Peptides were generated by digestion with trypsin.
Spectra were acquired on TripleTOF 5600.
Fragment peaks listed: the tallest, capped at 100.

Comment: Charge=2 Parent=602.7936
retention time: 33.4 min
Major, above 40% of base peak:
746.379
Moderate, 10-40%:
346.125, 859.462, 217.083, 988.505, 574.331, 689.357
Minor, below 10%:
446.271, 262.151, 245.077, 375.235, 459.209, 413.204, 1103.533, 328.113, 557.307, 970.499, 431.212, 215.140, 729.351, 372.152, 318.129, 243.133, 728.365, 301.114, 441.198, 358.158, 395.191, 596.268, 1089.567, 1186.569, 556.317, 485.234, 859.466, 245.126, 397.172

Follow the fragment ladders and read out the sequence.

Given a precursor m/z of 602.7936 and a charge of 2+, the neutral mass equals 1203.573 Da.

Reading the y ions from the C-terminus, with water plus a proton (19.018) as the start:
y2 262.151: +243.133 = a gap (could be D + K, or R + S, in either order)
y3 375.235: +113.084 = L/I
y4 446.271: +71.036 = A
y5 574.331: +128.060 = Q
y6 689.357: +115.026 = D
y7 746.379: +57.022 = G
y8 859.462: +113.083 = L/I
y9 988.505: +129.043 = E
y10 1103.533: +115.028 = D
Step from the last y ion to MH+: 101.05 = T

The b ions, taken from the N-terminus, build up from a proton (1.007):
b2 217.083: +216.076 = a gap (could be D + T, or E + S, in either order)
b3 346.125: +129.042 = E
b4 459.209: +113.084 = L/I

Reading, N- to C-terminus: TDELGDQAL<gap 243.133> (unresolved stretches are given as masses). L stands for leucine or isoleucine, which have the same mass.

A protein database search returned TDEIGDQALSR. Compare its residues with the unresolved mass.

Gap 243.133 -> SR (243.133)
Peptide mass: 1203.573 Da (calculated).

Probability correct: 0.99
Assignments:
- int(EI-CO), 215.140
- b2, 217.083
- int(EI), 243.133
- int(DE), 245.077
- y2-NH3, 245.126
- y2, 262.151
- int(GDQ), 301.114
- a3, 318.129
- b3-H2O, 328.113
- b3, 346.125
- int(DEI), 358.158
- int(GDQA), 372.152
- y3, 375.235
- a4, 431.212
- b4-H2O, 441.198
- y4, 446.271
- b4, 459.209
- y5-H2O, 556.317
- y5-NH3, 557.307
- y5, 574.331
- y6, 689.357
- y7-H2O, 728.365
- y7-NH3, 729.351
- y7, 746.379
- y8, 859.462
- y9-H2O, 970.499
- y9, 988.505
- y10, 1103.533